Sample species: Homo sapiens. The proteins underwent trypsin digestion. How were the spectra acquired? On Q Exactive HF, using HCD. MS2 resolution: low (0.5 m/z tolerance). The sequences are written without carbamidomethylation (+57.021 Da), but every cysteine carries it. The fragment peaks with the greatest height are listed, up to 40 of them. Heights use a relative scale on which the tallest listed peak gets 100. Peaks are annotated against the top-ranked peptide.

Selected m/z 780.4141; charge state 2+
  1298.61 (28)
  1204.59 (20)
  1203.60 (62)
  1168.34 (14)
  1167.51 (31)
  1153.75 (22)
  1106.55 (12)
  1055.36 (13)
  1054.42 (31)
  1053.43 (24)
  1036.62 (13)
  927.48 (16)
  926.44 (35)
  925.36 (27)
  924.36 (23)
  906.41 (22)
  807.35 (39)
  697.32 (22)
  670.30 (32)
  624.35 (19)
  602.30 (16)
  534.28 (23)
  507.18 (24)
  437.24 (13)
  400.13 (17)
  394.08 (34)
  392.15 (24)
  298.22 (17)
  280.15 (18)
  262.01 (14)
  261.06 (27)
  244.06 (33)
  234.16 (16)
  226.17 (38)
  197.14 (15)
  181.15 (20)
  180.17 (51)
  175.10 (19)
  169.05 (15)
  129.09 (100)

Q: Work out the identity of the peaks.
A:
| m/z | ion |
|---|---|
| 234.16 | y2 +SK |
| 394.08 | y3 +C |
| 507.18 | y4 +L |
| 670.30 | y5 +Y |
| 807.35 | y6 +H |
| 906.41 | y7 +V |
| 1106.55 | y9 +TV |
| 1203.60 | y10 +P |
| 602.30 | y10++ |
| 1053.43 | b9 |
| 129.09 | y1-H2O |
| 437.24 | b4-NH3 |
| 1204.59 | y10 M+1 |

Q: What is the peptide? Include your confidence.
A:
#1 LDKPTVVHYLCSK, firm

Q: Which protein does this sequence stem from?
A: Lysosomal phospholipase A and acyltransferase (PLA2G15, Q8NCC3), residues 55 to 67.

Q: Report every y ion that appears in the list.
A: y2, y3, y4, y5, y6, y7, y9 and y10.